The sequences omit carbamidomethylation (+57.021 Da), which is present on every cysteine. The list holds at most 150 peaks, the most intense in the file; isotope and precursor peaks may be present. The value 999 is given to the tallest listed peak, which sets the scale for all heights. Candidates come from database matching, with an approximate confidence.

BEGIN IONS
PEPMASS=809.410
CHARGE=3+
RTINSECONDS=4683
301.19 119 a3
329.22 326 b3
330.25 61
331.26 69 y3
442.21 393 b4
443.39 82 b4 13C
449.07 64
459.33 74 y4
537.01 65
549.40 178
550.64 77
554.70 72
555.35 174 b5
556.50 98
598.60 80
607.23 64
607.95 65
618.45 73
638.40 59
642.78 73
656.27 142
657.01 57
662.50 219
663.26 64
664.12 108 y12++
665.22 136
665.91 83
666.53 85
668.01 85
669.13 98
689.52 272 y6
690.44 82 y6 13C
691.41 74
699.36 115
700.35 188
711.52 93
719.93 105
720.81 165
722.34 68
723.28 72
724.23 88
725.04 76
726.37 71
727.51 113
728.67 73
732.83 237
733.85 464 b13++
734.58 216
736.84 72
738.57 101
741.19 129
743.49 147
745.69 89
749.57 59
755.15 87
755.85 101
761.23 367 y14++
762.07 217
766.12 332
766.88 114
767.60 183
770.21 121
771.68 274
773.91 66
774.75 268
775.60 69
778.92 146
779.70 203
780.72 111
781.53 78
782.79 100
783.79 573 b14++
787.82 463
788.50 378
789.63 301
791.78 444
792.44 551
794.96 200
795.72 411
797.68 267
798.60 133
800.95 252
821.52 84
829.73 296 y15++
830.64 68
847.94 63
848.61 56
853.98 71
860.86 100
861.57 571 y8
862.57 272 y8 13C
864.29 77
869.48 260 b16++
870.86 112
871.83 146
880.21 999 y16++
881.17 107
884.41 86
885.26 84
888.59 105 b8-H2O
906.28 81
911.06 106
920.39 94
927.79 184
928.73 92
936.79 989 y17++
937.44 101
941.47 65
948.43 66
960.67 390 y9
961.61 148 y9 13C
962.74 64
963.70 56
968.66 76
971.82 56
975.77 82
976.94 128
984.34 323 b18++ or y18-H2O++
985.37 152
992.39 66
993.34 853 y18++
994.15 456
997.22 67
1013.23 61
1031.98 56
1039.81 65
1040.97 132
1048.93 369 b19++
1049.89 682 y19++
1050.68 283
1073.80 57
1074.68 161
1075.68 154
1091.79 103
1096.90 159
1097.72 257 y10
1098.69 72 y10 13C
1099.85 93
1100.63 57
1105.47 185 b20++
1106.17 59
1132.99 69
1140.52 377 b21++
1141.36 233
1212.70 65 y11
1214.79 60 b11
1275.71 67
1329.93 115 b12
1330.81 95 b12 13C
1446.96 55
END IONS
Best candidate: (carb)-ADVILLTHGHNDHVGDTEQIAK (confidence 80%)
Observed mass: 2425.208 Da

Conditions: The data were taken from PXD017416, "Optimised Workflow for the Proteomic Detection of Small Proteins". In terms of species, the sample is from Bacillus subtilis subsp. subtilis str. 168. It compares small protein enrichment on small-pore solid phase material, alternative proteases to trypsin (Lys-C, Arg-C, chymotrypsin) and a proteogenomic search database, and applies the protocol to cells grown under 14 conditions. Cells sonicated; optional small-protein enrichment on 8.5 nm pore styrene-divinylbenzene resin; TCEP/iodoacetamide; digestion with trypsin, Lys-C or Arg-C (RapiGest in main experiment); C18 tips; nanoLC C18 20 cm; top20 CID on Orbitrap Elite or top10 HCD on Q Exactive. Digest: trypsin. Acquired with CID fragmentation. Expect fragment mass errors of up to 0.5 m/z.